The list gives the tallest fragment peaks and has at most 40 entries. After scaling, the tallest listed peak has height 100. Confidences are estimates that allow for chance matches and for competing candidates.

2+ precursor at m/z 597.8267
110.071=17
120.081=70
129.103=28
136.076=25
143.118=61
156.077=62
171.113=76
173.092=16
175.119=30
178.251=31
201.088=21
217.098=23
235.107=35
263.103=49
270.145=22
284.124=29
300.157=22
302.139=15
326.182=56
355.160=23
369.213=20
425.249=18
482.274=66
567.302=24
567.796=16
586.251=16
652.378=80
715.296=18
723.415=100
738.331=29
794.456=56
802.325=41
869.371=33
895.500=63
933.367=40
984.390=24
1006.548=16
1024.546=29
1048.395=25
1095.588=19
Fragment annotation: 156.077: y1+, 326.182: y3+, 425.249: y4+, 482.274: y5+, 652.378: y7+, 723.415: y8+, 794.456: y9+, 895.500: y10+, 1024.546: y11+, 1095.588: y12+, 171.113: b2+, 300.157: b3+, 143.118: a2+, 173.092: TA internal, 201.088: AE internal, 110.071: Imm-H
Top candidate: VAETAAGLGVGLH [0.99]
Elemental formula: C52H87N15O17
Intensity explained: 53%
Backbone bonds with an ion: 10 of 12
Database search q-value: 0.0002
Observed mass: 1193.639 Da
Specificity: one end was not made by the enzyme
Order not fixed by the main ion series: G7-L8, G11-L12

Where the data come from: The biological source of the sample is Moorella thermoacetica ATCC 39073. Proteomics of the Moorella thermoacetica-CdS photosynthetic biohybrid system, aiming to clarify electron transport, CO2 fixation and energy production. The enzyme used for digestion was trypsin. Recorded with HCD fragmentation (instrument: Orbitrap Fusion Lumos).